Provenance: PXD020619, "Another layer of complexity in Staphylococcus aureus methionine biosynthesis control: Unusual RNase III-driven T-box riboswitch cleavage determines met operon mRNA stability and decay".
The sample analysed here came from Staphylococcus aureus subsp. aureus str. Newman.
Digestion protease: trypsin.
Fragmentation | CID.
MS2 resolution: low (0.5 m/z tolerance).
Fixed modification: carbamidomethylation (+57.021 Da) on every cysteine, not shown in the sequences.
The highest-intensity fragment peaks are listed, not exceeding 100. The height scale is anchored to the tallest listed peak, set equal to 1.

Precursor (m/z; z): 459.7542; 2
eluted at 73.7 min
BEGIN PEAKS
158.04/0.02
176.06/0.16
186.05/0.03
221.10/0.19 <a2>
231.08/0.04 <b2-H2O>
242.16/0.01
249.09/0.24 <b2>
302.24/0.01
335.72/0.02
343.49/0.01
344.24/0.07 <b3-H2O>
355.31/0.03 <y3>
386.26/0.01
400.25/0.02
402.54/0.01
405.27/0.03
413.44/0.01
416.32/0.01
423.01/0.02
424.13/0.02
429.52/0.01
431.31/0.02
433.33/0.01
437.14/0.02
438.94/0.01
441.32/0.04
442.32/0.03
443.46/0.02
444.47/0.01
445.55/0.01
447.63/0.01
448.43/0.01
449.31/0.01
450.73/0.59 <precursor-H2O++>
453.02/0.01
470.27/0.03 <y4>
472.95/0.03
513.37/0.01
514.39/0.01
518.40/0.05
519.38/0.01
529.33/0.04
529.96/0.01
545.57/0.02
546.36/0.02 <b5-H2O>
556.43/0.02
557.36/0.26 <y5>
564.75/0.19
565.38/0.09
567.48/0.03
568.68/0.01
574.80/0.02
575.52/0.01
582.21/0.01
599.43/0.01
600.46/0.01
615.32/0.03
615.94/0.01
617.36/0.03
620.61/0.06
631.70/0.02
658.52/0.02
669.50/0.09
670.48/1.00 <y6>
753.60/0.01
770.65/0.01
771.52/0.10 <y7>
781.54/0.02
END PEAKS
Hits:
1) FTISDISK[+8.0142] | almost certain
PTMs: a heavy SILAC label on K8; Bonds covered: 5 of 7; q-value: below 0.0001; Species: Staphylococcus aureus; Neutral mass: 917.494 Da